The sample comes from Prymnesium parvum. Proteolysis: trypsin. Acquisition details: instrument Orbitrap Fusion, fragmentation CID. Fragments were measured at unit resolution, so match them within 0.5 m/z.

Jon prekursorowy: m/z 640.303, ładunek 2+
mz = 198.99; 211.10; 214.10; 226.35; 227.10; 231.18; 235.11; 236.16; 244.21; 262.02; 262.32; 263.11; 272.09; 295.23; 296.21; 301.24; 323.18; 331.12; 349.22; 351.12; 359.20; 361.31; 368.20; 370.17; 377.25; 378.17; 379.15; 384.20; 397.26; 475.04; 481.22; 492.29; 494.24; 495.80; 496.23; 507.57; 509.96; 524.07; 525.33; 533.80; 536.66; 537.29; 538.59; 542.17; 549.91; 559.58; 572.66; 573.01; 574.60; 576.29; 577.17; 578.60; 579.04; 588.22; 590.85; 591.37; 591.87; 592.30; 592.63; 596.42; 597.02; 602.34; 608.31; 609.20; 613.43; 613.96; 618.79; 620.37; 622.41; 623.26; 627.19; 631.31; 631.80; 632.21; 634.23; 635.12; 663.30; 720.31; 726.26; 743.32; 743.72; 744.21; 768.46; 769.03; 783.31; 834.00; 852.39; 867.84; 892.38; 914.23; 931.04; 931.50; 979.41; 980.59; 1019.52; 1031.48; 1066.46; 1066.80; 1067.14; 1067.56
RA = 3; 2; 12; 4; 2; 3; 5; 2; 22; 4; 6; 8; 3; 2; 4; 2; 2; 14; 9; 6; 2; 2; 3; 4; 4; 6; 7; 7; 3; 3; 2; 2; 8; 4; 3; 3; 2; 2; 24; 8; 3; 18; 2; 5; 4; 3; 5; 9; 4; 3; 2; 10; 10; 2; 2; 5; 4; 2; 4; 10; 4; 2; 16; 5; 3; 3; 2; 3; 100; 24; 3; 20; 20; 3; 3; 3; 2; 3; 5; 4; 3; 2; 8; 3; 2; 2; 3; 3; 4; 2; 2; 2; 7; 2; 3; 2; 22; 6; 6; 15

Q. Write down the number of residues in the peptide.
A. Number of residues: 13.

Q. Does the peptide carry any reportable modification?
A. None.

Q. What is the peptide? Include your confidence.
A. NVSSGNLAGMSSR 0.99

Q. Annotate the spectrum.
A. 214.10 (b2), 244.21 (y2-H2O), 262.32 (y2), 301.24 (b3), 331.12 (y3-H2O), 349.22 (y3), 370.17 (b4-H2O), 537.29 (y5), 608.31 (y6), 609.20 (y6 13C), 631.31 (prec-H2O^2), 743.32 (b8), 892.38 (y9), 931.50 (b10), 979.41 (y10), 980.59 (y10 13C), 1066.46 (y11)

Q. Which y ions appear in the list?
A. y2, y3, y5, y6, y9, y10 and y11.

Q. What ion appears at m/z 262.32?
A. At m/z 262.32: y2, corresponding to the last 2 residues (SR), charge 1+.

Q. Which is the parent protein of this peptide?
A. Uncharacterized protein (AB1Y20_001099, A0AB34KAA6), residues 250 to 262.

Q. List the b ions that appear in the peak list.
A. b2, b3, b8 and b10.